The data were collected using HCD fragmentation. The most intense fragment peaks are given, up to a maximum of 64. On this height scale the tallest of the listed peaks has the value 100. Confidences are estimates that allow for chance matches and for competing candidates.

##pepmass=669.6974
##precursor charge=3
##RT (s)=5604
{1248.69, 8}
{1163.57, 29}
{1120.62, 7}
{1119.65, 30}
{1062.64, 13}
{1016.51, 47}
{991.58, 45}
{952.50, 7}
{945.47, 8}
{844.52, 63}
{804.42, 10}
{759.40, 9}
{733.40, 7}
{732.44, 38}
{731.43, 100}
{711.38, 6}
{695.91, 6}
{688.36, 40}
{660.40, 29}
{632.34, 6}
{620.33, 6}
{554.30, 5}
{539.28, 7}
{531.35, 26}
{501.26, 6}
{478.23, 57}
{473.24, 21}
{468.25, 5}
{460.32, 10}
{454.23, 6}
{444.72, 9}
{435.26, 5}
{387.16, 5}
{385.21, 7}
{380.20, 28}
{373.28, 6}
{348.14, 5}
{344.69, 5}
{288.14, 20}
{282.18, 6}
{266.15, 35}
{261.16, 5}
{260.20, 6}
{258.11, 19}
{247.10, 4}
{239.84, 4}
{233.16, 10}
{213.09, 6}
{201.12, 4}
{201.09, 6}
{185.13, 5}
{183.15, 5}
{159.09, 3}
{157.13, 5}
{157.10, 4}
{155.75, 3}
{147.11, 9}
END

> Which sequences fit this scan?
PDPPAPLAEGAFLAEASLLK
Est. probability: 99%
Other contenders: none

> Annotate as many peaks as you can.
y1	147.11
y2	260.20
y3	373.28
y4	460.32
y5	531.35
y6	660.40
y7	731.43
y8	844.52
y9	991.58
y10	1062.64
y11	1119.65
y12	1248.69
b2	213.09
b5	478.23
b7	688.36
b8	759.40
b10	945.47
b11	1016.51
b12	1163.57
int(LA-CO)	157.13
int(LA)	185.13
int(AE)	201.09
int(SL)	201.12
int(AEG)	258.11
int(PPA)	266.15
int(APL)	282.18
int(LAEA)	385.21
int(PLAEG)	468.25
int(PLAEGA)	539.28

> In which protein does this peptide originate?
Zinc finger protein 687 (ZNF687, Q8N1G0), residues 353 to 372.

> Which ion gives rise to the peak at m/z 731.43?
The ion y7 gives the peak at m/z 731.43; it corresponds to the last 7 residues (AEASLLK), charge 1+.